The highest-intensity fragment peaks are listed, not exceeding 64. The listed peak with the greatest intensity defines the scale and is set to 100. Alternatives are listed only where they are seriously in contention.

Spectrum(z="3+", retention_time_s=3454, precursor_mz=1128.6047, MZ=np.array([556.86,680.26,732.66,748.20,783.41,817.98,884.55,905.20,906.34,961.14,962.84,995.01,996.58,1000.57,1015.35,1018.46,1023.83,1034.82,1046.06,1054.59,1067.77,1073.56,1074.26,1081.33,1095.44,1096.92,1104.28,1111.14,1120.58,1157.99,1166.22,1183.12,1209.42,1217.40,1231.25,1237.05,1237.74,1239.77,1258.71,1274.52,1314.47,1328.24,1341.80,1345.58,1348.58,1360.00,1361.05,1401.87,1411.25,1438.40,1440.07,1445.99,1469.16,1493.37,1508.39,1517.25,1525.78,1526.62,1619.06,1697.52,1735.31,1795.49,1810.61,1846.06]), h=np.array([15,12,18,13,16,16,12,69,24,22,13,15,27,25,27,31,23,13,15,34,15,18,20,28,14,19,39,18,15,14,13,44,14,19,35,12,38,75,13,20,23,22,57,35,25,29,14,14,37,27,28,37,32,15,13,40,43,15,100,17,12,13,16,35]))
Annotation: y9 at 905.20 | y10 at 1018.46 | y13 at 1345.58 | y18 at 1846.06 | y21^2 at 1074.26 | y23^2 at 1166.22 | b12 at 1237.74 | b19^2 at 962.84 | b24^2 at 1239.77 | b32^2 at 1619.06 | b13-18 at 1348.58 | b24-18^2 at 1231.25 | b25-18^2 at 1274.52 | b28-18^2 at 1411.25 | b30-18^2 at 1517.25 | y20-18^2 or y10-18 at 1000.57
Sequence: NKPETVEAALAIETADGTLNDVILSATTVIGEK - 0.90
Modifications: none
Chemical formula: C146H247N37O54
Monoisotopic mass: 3382.7719 Da
Precursor mass error: +6.0 ppm
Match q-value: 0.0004
Taxon: Trichococcus patagoniensis
Order not fixed by the main ion series: N1-L10, A11-I12, E13-A15, D16-L19, D21-I23, S25-E32

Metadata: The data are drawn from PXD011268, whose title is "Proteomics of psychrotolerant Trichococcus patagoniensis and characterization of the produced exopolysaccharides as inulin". The sample derives from Trichococcus patagoniensis. Protease for the digest: trypsin. The spectra come from LTQ Orbitrap, and fragmentation was by CID. Expect fragment mass errors of up to 0.5 m/z.